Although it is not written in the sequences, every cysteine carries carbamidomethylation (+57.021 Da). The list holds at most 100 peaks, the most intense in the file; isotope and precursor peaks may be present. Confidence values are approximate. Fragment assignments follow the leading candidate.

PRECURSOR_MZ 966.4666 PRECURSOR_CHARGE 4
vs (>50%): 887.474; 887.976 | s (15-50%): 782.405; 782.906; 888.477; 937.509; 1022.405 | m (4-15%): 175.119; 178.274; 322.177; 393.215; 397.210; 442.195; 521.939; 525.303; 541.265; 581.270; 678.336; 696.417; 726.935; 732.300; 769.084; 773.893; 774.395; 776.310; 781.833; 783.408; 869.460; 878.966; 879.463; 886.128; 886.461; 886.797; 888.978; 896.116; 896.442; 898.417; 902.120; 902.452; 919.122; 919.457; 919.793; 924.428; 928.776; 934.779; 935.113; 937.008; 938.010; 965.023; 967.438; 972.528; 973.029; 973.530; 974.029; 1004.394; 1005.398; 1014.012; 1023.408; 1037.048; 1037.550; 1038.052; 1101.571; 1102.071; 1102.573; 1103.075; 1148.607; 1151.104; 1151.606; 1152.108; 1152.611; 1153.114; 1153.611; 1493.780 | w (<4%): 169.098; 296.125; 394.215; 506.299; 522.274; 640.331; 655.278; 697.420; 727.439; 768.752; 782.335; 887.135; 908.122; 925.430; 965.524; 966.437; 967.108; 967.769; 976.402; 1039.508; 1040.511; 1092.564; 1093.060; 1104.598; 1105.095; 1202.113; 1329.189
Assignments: 175.119 (y1 +R), 525.303 (y4 +GHR), 640.331 (y5 +D), 782.405 (y14^2+), 521.939 (y14^3+), 887.474 (y16^2+ +PL), 937.008 (y17^2+ +V), 972.528 (y18^2+ +A), 1037.048 (y19^2+ +E), 1101.571 (y20^2+ +E), 1151.104 (y21^2+ +V), 1329.189 (y24^2+ +EQV), 1022.405 (b8), 732.300 (b12^2+), 781.833 (b13^2+ +V), 1039.508 (y9-18), 773.893 (y14-17^2+), 878.966 (y16-17^2+), 1092.564 (y20-18^2+), 581.270 (b5-98), 924.428 (b8-98), 1004.394 (b8-18), 394.215 (int PPQA), 397.210 (int EAVP), 442.195 (int PSEQ), 541.265 (int PSEQV), 522.274 (y14^3+ 13C), 774.395 (y14-17^2+ 13C), 782.335 (b13^2+ 13C), 782.906 (y14^2+ 13C), 783.408 (y14^2+ 13C2), 879.463 (y16-17^2+ 13C), 887.976 (y16^2+ 13C), 888.477 (y16^2+ 13C2), 888.978 (y16^2+ 13C3), 925.430 (b8-98 13C), 937.509 (y17^2+ 13C), 938.010 (y17^2+ 13C2), 973.029 (y18^2+ 13C), 973.530 (y18^2+ 13C2), 974.029 (y18^2+ 13C3), 1005.398 (b8-18 13C), 1023.408 (b8 13C), 1037.550 (y19^2+ 13C), 1038.052 (y19^2+ 13C2), 1040.511 (y9-18 13C), 1093.060 (y20-18^2+ 13C), 1102.071 (y20^2+ 13C), 1102.573 (y20^2+ 13C2), 1103.075 (y20^2+ 13C3), 1151.606 (y21^2+ 13C), 1152.108 (y21^2+ 13C2), 1152.611 (y21^2+ 13C3)
Peptide call: ERPES(+79.97)PM(+15.99)VPSEQVVEEAVPLPPQALTTSQDGHRR
Estimated probability: 0.99
Lower-ranked matches: -
PTMs: phosphorylation on S5 and oxidation on M7 | Calculated mass: 3861.8357 Da | Precursor error: +0.4 ppm | Bond coverage: 13 of 33 | Observed mass: 3861.837 Da | Residues the ladder does not order: E1-V8, P9-S10, E11-Q12, P19-L20, P21-Q29, G31-R33

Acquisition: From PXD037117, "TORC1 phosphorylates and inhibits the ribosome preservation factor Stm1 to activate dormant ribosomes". Species listed for the study: Saccharomyces cerevisiae and Homo sapiens. Recorded for this sample: extract: phosphopeptides (Fe(III)-IMAC enrichment). Acquisition instrument: Orbitrap Fusion Lumos.